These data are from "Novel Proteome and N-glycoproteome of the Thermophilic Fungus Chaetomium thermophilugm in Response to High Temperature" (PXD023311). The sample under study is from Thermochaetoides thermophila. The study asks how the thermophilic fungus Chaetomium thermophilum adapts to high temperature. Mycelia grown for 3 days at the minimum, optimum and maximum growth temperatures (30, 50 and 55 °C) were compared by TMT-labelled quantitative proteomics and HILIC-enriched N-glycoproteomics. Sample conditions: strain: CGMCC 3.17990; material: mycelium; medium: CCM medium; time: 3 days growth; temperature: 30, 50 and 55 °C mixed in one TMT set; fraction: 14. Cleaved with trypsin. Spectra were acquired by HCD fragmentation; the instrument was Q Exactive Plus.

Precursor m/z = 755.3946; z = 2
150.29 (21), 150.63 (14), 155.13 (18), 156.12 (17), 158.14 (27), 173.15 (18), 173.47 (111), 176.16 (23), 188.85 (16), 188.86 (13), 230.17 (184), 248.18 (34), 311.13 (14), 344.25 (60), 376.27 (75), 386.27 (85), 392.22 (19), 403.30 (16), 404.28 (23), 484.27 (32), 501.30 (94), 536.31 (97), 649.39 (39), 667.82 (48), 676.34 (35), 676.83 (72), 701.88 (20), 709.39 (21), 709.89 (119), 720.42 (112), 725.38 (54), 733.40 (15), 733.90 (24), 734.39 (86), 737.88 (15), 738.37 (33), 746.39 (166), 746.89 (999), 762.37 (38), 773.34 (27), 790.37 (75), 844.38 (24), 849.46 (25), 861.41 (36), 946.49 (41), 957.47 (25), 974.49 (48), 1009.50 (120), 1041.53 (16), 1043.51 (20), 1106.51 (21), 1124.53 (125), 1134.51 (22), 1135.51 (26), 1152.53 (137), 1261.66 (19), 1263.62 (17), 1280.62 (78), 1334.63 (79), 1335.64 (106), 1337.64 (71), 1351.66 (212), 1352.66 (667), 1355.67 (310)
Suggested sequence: [+229.1629]-RDC[+57.0215]EAIC[+57.0215]K[+229.1629] (prob. 99%)
Modified residues: a TMT 6/10/11-plex tag on the N-terminus, carbamidomethylation on C3, carbamidomethylation on C7 and a TMT 6/10/11-plex tag on K8
Elemental formula: C56[13C]8H110N16[15N]2O19S2
Bond coverage: 7 of 7
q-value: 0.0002
Neutral mass: 1508.775 Da
Order not shown by the fragments: none
Explained peaks:
150.29 21 none
150.63 14 none
155.13 18 none
156.12 17 none
158.14 27 none
173.15 18 none
173.47 111 none
176.16 23 none
188.85 16 none
188.86 13 none
230.17 184 tag ion
248.18 34 none
311.13 14 none
344.25 60 none
376.27 75 y1
386.27 85 b1
392.22 19 none
403.30 16 none
404.28 23 none
484.27 32 b2-17
501.30 94 b2
536.31 97 y2
649.39 39 y3
667.82 48 none
676.34 35 none
676.83 72 none
701.88 20 none
709.39 21 none
709.89 119 none
720.42 112 y4
725.38 54 none
733.40 15 none
733.90 24 none
734.39 86 none
737.88 15 none
738.37 33 none
746.39 166 prec-18^2
746.89 999 prec-17^2
762.37 38 a4
773.34 27 b4-17
790.37 75 b4
844.38 24 b5-17
849.46 25 y5
861.41 36 b5
946.49 41 a6
957.47 25 b6-17
974.49 48 b6
1009.50 120 y6
1041.53 16 none
1043.51 20 none
1106.51 21 y7-18
1124.53 125 y7
1134.51 22 b7
1135.51 26 b7 13C
1152.53 137 none
1261.66 19 none
1263.62 17 none
1280.62 78 none
1334.63 79 none
1335.64 106 none
1337.64 71 none
1351.66 212 none
1352.66 667 none
1355.67 310 none